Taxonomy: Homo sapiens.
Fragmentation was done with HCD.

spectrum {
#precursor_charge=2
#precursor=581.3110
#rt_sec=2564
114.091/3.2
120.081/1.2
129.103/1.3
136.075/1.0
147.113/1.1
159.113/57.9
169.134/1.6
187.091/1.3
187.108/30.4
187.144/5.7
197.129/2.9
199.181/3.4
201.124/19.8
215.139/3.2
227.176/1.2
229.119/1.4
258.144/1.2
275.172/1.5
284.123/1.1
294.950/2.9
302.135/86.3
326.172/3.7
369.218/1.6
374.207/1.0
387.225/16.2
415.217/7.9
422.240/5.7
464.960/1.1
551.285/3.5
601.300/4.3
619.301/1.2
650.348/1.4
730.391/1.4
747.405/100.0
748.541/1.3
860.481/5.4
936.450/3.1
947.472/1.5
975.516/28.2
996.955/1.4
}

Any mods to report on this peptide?
Modifications to report: none.

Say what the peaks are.
747.405: y6, 302.135: b3, 159.113: a2, 187.108: b2, 975.516: y8, 201.124: internal-DI-CO, 387.225: a4, 415.217: b4, 422.240: y3, 860.481: y7, 601.300: internal-PVEFQ, 326.172: internal-DIP, 551.285: y4, 197.129: internal-PV, 169.134: internal-PV-CO, 275.172: y2, 650.348: y5, 229.119: internal-DI, 129.103: y1-H2O, 258.144: y2-NH3, 120.081: immonium F, 147.113: y1, 284.123: b3-H2O, 374.207: y6++

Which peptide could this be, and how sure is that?
#1 SVDIPVEFQK - 99%

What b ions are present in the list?
b2, b3 and b4.